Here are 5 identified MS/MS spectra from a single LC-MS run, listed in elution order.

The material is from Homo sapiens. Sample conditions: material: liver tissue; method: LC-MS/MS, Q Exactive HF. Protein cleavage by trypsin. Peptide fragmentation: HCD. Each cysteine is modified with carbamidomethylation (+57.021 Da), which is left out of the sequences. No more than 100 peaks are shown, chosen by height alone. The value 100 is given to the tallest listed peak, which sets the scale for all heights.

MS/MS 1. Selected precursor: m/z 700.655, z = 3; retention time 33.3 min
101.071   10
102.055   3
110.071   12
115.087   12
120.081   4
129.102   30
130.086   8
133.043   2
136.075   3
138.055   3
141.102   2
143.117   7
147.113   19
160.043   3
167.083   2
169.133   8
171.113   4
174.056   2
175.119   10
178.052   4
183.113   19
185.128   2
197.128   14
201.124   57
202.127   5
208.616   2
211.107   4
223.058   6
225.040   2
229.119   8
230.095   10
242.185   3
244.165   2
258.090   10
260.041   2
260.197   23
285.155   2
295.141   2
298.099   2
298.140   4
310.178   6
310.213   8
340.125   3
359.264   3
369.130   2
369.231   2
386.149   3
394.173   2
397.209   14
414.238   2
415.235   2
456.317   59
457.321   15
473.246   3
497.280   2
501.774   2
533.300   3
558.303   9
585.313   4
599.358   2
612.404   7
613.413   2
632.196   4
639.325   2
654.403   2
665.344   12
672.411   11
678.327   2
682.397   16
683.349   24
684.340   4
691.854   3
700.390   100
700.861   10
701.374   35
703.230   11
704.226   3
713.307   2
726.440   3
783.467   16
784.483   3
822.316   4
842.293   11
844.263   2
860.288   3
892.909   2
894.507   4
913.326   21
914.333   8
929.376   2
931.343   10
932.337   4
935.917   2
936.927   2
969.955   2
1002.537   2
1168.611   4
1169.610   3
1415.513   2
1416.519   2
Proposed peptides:
- EVSSCHCAPCQGNGVPVLK at M+1 (very likely, 90%)
Matched peaks: imm. Q (101.071), a1 (102.055), imm. H (110.071), y1-H2O (129.102), y1-NH3 (130.086), imm. C(cam) (133.043), y1 (147.113), int(VP-CO) (169.133), int(VP) (197.128), a2 (201.124), a2 iso1 (202.127), b2-H2O (211.107), b2 (229.119), int(PC-CO) (230.095), y2-H2O (242.185), int(PC) (258.090), y2 (260.197), b3-H2O (298.140), int(PVL) (310.213), y3 (359.264), int(PCQ) (386.149), y4 (456.317), y4 iso1 (457.321), y6 (612.404), y6 iso1 (613.413), y7 (726.440), y8 (783.467), b15 2+ (822.316), b7-H2O (842.293), b7 (860.288), y9-NH3 (894.507), b8-H2O (913.326), b8-H2O iso1 (914.333), b8 (931.343), y17 2+ (935.917), y11 (1168.611), y11 iso1 (1169.610)

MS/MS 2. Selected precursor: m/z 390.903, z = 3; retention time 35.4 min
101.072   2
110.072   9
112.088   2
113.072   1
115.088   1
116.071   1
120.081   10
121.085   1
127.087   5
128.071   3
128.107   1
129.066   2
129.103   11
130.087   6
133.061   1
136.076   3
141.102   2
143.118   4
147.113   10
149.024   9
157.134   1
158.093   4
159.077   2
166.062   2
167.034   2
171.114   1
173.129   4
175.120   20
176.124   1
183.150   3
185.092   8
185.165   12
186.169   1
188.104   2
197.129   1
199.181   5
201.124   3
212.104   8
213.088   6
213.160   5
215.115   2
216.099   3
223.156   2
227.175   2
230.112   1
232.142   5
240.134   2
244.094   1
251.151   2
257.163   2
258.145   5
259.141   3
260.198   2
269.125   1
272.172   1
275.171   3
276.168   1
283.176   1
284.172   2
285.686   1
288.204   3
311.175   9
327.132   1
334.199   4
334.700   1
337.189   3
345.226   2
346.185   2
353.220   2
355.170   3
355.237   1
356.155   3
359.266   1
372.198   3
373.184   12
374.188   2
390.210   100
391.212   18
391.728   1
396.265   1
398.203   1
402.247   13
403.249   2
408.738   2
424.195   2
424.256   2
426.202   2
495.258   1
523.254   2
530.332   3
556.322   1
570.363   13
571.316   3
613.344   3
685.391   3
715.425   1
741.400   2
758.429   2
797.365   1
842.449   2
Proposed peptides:
- [Carbamyl]-VLVTGAGKGIGR (near certain, 99%)
Matched peaks: imm. R-NH3 (112.088), a1 (115.088), y1-NH3 (158.093), y1 (175.120), y1 iso1 (176.124), y2-NH3 (215.115), y2 (232.142), y5-NH3 2+ (257.163), y3 (345.226), b3 (355.237), y4 (402.247), y4 iso1 (403.249), y9 2+ (408.738), y8 (715.425)

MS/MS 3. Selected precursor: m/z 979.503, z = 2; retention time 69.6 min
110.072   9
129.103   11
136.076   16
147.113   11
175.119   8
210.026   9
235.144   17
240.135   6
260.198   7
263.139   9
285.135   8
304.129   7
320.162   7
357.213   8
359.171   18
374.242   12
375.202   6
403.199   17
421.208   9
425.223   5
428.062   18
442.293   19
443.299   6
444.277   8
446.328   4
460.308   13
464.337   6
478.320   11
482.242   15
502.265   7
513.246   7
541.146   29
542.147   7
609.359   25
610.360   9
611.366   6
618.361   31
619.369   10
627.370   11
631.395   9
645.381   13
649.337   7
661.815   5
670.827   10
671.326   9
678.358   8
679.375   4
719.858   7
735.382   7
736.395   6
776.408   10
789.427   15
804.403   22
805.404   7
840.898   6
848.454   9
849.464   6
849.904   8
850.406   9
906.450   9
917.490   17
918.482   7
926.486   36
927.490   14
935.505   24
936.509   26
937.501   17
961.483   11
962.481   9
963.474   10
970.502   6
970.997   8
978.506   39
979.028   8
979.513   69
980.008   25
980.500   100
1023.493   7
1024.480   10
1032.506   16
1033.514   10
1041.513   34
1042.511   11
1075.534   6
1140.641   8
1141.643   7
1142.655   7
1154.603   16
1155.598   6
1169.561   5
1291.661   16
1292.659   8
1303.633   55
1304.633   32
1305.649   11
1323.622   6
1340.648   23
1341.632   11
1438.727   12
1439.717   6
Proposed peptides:
- VYGTVFHIN[Deamidated]HGNPFNLK (near certain, 99%)
Matched peaks: imm. H (110.072), y1-H2O (129.103), imm. Y (136.076), y1 (147.113), a2 (235.144), y2 (260.198), b2 (263.139), int(FH) (285.135), b3 (320.162), y3-NH3 (357.213), int(NPF) (359.171), y3 (374.242), int(FNL) (375.202), b4-H2O (403.199), b4 (421.208), b5-H2O (502.265), int(FHIN[Deamidated]) (513.246), y5 (618.361), y5 iso1 (619.369), b6-H2O (649.337), b12-H2O 2+ (661.815), b12 2+ (670.827), b12 2+ iso1 (671.326), y12 2+ (719.858), a7 (776.408), y7 (789.427), b7 (804.403), b7 iso1 (805.404), b15-H2O 2+ (840.898), b15 2+ (849.904), b15 2+ iso1 (850.406), b16 2+ (906.450), b8 (917.490), y8 (926.486), y8 iso1 (927.490), precursor-H2O 2+ (970.502), precursor-H2O 2+ iso1 (970.997), y9-NH3 (1024.480), b9 (1032.506), b9 iso1 (1033.514), y9 (1041.513), y9 iso1 (1042.511), y10 (1154.603), y10 iso1 (1155.598), y11 (1291.661), y11 iso1 (1292.659), b12-NH3 (1323.622), b12 (1340.648), y12 (1438.727)

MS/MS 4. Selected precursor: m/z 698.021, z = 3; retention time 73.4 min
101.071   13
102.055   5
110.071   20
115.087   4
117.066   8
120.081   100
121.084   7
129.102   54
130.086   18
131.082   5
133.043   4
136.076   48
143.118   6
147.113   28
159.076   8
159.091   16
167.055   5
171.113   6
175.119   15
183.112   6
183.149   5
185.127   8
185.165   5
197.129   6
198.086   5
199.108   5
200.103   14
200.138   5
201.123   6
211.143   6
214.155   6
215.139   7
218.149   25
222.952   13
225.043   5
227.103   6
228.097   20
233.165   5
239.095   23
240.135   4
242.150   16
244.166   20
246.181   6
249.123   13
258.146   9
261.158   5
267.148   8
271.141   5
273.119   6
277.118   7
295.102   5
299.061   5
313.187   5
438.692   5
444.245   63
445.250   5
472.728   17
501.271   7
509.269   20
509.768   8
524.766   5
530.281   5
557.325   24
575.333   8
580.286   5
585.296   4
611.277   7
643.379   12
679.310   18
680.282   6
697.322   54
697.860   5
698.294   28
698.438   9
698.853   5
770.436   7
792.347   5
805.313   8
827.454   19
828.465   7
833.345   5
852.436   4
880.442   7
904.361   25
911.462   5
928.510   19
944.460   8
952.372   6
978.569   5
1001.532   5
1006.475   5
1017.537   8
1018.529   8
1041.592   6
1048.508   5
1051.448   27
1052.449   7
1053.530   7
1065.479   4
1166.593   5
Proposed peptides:
- VCLHCYAFLTGNVLPEAK (very likely, 90%)
Matched peaks: imm. E (102.055), imm. H (110.071), imm. F (120.081), imm. F iso1 (121.084), y1-H2O (129.102), y1-NH3 (130.086), imm. C(cam) (133.043), imm. Y (136.076), y1 (147.113), y2-H2O (200.138), y2-NH3 (201.123), y2 (218.149), int(GNV) (271.141), int(TGN) (273.119), y4 (444.245), y4 iso1 (445.250), y5 (557.325), y7 (770.436), y8 (827.454), b6 (833.345), y9 (928.510), y10 (1041.592), b8 (1051.448), b8 iso1 (1052.449)

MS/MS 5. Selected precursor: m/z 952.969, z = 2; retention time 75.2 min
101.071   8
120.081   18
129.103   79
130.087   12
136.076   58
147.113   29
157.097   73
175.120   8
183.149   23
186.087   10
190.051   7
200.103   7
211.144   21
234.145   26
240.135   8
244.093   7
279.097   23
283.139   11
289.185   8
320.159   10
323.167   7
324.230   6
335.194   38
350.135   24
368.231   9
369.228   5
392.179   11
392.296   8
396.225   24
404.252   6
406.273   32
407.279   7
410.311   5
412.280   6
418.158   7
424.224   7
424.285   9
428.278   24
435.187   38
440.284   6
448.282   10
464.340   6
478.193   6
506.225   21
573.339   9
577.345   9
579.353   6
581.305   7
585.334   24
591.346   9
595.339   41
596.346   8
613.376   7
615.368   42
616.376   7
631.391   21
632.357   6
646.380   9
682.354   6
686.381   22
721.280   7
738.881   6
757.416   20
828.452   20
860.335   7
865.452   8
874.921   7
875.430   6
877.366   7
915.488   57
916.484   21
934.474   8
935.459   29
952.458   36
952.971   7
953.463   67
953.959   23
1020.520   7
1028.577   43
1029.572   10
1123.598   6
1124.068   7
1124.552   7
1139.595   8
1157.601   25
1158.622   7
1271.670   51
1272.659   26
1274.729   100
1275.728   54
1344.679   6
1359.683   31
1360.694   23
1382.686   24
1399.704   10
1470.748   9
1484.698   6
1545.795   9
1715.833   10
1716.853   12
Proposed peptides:
- [Carbamyl]-IYDAQNELSAATHLTSK (near certain, 99%)
Matched peaks: imm. Q (101.071), a1 (129.103), y1-NH3 (130.087), imm. Y (136.076), y1 (147.113), b1 (157.097), int(AQ) (200.103), y2 (234.145), int(NE) (244.093), int(YD) (279.097), b2 (320.159), y3 (335.194), int(YDA) (350.135), b3 (435.187), y4 (448.282), int(YDAQ) (478.193), b4 (506.225), y5 (585.334), y6 (686.381), y7 (757.416), y8 (828.452), b7-NH3 (860.335), y16 2+ (874.921), y16 2+ iso1 (875.430), b7 (877.366), y9 (915.488), y9 iso1 (916.484), precursor 2+ (952.971), y10 (1028.577), y10 iso1 (1029.572), y11-H2O (1139.595), y11 (1157.601), y12 (1271.670), y13-NH3 (1382.686), y13 (1399.704), y14 (1470.748)